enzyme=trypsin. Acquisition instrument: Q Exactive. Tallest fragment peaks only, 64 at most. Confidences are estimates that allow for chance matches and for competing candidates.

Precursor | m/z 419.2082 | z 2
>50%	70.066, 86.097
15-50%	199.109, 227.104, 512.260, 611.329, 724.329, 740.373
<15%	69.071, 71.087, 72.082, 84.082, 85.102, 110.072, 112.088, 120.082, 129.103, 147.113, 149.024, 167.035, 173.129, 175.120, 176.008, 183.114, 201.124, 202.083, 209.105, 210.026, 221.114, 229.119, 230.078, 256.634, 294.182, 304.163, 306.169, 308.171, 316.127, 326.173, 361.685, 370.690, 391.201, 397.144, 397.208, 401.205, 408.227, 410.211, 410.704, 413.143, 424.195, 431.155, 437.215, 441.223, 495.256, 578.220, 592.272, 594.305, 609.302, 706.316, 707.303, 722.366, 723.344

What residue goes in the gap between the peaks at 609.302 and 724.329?
Here the gap is 115.027, a match for aspartate (D) with its residue mass of 115.027.

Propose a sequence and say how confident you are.
IDNSNFK [firm, 99%]

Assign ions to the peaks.
147.113: y1, 294.182: y2, 408.227: y3, 495.256: y4, 609.302: y5, 724.329: y6, 229.119: b2, 129.103: y1-H2O, 391.201: y3-NH3, 592.272: y5-NH3, 706.316: y6-H2O, 707.303: y6-NH3, 201.124: a2, 316.127: int NSN, 431.155: int DNSN, 84.082: K-NH3 immonium, 86.097: L/I immonium, 120.082: F immonium

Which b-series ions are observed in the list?
b2.